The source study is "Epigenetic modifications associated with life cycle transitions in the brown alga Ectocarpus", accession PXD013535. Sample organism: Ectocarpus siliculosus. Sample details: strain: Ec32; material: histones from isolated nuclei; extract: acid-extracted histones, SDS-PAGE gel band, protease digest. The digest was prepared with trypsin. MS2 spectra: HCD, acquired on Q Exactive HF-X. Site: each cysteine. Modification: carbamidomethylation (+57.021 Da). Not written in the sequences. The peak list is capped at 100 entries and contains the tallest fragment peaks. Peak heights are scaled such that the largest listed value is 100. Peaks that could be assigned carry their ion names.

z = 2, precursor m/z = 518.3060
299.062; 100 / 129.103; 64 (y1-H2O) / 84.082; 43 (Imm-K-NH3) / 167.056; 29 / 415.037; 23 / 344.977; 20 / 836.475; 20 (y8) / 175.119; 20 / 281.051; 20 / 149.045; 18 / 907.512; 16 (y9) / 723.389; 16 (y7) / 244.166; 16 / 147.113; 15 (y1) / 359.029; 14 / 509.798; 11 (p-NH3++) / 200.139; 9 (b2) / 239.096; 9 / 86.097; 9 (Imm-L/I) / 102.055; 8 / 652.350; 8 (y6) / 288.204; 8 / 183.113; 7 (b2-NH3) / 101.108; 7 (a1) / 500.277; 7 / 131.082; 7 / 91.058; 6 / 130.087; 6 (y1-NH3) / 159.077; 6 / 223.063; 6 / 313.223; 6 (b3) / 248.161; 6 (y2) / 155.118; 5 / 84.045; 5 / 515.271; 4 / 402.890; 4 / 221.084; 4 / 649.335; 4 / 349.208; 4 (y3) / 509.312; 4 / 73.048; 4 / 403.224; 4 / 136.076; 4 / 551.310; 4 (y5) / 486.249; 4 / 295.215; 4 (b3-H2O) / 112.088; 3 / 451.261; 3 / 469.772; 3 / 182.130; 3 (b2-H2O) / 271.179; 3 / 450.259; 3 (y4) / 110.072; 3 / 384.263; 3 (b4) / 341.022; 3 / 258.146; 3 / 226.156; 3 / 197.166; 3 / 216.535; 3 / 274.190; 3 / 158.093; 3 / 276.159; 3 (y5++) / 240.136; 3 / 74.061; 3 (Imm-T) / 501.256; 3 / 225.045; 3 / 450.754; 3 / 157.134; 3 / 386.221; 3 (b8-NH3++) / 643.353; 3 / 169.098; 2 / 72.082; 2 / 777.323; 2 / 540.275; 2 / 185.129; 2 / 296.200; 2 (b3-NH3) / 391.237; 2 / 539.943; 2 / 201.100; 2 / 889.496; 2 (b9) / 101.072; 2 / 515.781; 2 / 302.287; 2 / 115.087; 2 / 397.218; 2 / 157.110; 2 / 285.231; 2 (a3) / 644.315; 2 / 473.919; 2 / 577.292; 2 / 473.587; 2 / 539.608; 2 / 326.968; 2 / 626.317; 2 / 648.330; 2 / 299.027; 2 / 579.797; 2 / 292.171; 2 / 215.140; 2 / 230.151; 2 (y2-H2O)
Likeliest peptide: KAIATTTTTK (confidence 99%)
Mods: none | Chemical formula: C44H82N12O16 | Theoretical neutral mass: 1034.5972 Da | Error: +0.3 ppm | Intensity explained: 38% | Bonds covered: 9 of 9 | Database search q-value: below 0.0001